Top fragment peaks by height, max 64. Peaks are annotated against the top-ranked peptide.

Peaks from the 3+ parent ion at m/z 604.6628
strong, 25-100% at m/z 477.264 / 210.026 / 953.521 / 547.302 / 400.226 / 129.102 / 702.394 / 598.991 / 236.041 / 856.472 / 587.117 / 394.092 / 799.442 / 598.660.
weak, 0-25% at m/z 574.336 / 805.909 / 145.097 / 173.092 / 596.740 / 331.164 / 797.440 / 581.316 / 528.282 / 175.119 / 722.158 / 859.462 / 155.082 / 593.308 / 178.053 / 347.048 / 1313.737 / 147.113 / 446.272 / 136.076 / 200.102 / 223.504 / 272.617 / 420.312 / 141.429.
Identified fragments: [(175.12, "y1 +R"), (446.27, "y4 +SAL"), (574.34, "y5 +Q"), (702.39, "y7 +GA"), (799.44, "y8 +P"), (400.23, "y8++"), (856.47, "y9 +G"), (953.52, "y10 +P"), (477.26, "y10++"), (547.30, "y17+++"), (173.09, "b2 +AT"), (859.46, "b9"), (155.08, "b2-H2O"), (145.10, "a2"), (598.66, "precursor-H2O+++"), (598.99, "precursor-NH3+++"), (200.10, "AQ internal")]
Sequences that fit: {"ATGGNKTKTPGPGAQSALR": 0.90}
Chemical formula: C75H130N26O26
Theoretical neutral mass: 1810.9650 Da
Precursor mass error: +0.9 ppm
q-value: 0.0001
Observed mass: 1810.967 Da

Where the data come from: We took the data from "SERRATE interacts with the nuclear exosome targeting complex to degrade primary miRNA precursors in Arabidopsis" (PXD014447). Derived from Arabidopsis thaliana. Cleaved with trypsin. Source instrument: Q Exactive.